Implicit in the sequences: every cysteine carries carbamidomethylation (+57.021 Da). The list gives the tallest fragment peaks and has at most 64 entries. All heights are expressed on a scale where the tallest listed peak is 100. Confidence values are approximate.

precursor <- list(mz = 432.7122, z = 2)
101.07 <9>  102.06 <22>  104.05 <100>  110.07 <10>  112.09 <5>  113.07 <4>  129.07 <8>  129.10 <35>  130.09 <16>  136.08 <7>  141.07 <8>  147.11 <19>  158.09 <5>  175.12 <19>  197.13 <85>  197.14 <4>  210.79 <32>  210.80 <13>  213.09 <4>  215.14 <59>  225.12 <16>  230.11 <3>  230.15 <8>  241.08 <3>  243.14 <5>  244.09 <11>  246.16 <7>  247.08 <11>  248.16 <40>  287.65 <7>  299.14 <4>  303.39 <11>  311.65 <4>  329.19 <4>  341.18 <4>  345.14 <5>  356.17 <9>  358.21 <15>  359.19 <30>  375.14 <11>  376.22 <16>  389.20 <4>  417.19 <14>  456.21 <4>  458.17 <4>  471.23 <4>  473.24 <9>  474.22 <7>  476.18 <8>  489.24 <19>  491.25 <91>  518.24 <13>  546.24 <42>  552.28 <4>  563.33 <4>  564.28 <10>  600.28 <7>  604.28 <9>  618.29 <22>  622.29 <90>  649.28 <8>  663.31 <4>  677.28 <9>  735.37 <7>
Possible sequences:
* ELMDQTK (0.75)
* EIMDQTK (0.20)
Leucine and isoleucine cannot be told apart here.
Measured neutral mass: 863.410 Da
Marked peaks (best match):
- 101.07: imm(Q)
- 102.06: a1
- 104.05: imm(M)
- 129.10: y1-H2O
- 130.09: y1-NH3
- 147.11: y1
- 215.14: a2
- 225.12: b2-H2O
- 230.11: int QT
- 230.15: y2-H2O
- 243.14: b2
- 244.09: int DQ
- 247.08: int MD
- 248.16: y2
- 311.65: y5²⁺
- 345.14: int DQT
- 356.17: b3-H2O
- 358.21: y3-H2O
- 359.19: y3-NH3
- 375.14: int MDQ
- 376.22: y3
- 473.24: y4-H2O
- 474.22: y4-NH3
- 476.18: int MDQT
- 491.25: y4
- 604.28: y5-H2O
- 622.29: y5
- 735.37: y6
Likely interfering peptide: RMEEMEENAR/3 at m/z 432.19, with y1 175.12, y2 246.16, b3 417.19, y4 489.24, b4 546.24, y5 618.29, b5 677.28

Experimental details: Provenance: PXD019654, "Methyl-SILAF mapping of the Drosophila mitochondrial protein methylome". Sample species: Drosophila melanogaster. Proteins were digested with trypsin. How were the ions fragmented? By HCD.